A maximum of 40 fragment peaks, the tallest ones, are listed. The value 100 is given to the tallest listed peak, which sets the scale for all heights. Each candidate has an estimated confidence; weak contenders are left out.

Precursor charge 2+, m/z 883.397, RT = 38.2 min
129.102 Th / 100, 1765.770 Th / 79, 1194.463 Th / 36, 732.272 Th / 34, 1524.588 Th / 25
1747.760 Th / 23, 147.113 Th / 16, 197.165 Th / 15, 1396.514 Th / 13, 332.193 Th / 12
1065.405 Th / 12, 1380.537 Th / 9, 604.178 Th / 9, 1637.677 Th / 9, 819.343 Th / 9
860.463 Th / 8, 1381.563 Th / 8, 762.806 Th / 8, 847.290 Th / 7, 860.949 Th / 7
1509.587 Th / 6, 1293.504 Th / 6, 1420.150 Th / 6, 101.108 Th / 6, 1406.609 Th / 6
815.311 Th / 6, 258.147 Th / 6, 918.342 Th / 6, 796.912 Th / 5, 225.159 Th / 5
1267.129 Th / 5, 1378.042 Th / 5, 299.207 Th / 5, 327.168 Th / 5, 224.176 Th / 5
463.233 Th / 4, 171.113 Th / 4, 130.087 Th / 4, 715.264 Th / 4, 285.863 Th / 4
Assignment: KLGSSVEFADSC(+57.02)MGQK with a sodium ion in place of a proton (+21.982 Da); the site is not settled
Match probability: 0.90
Neutral mass: 1764.779 Da
Peak annotations:
129.102 Th / 100 "y1-H2O", 1765.770 Th / 79 "parent", 1194.463 Th / 36 "y10", 732.272 Th / 34 "unassigned", 1524.588 Th / 25 "y14"
1747.760 Th / 23 "unassigned", 147.113 Th / 16 "y1", 197.165 Th / 15 "unassigned", 1396.514 Th / 13 "unassigned", 332.193 Th / 12 "y3"
1065.405 Th / 12 "y9", 1380.537 Th / 9 "y12", 604.178 Th / 9 "unassigned", 1637.677 Th / 9 "y15", 819.343 Th / 9 "y15²⁺"
860.463 Th / 8 "unassigned", 1381.563 Th / 8 "unassigned", 762.806 Th / 8 "y14²⁺", 847.290 Th / 7 "y7", 860.949 Th / 7 "unassigned"
1509.587 Th / 6 "unassigned", 1293.504 Th / 6 "y11", 1420.150 Th / 6 "unassigned", 101.108 Th / 6 "a1", 1406.609 Th / 6 "unassigned"
815.311 Th / 6 "unassigned", 258.147 Th / 6 "y2-NH3", 918.342 Th / 6 "y8", 796.912 Th / 5 "unassigned", 225.159 Th / 5 "b2-NH3"
1267.129 Th / 5 "unassigned", 1378.042 Th / 5 "unassigned", 299.207 Th / 5 "b3", 327.168 Th / 5 "unassigned", 224.176 Th / 5 "b2-H2O"
463.233 Th / 4 "y4", 171.113 Th / 4 "unassigned", 130.087 Th / 4 "y1-NH3", 715.264 Th / 4 "unassigned", 285.863 Th / 4 "unassigned"

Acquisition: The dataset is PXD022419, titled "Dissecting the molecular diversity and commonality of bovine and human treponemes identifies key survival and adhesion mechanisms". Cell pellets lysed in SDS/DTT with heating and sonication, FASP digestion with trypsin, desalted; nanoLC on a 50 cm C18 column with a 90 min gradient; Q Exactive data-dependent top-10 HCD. Conditions of this sample: material: cell pellet. Cleaved with trypsin. Instrument of acquisition: Q Exactive.